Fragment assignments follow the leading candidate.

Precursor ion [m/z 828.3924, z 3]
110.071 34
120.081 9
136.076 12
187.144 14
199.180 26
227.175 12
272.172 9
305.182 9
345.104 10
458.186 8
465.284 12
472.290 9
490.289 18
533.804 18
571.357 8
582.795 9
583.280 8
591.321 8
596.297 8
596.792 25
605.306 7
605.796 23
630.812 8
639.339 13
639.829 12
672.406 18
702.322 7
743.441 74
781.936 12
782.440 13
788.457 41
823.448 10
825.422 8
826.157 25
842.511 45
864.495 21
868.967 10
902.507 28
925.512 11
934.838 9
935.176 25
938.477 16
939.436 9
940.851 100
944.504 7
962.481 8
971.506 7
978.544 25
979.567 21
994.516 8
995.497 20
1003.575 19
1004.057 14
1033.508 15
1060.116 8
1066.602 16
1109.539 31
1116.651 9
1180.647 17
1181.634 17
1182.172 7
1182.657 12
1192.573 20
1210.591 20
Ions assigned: 136.076 is imm(Y), 305.182 is y_3+, 939.436 is b_10-H2O+, 962.481 is y_9+, 1033.508 is y_10+
Peptide call: SPEEGAVSSIYC(cam)AVAEETQGITGK (confidence 60%)
Measured neutral mass: 2482.155 Da

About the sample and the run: Organism: Scophthalmus maximus. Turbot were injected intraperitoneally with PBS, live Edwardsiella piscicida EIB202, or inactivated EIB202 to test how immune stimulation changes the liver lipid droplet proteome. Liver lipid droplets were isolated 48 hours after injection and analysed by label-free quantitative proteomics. Conditions of this sample: material: liver lipid droplets; time: 48 hours post-injection; treatment: PBS injection (control). Protein digestion was performed with trypsin. Instrument and fragmentation method: Q Exactive HF, HCD.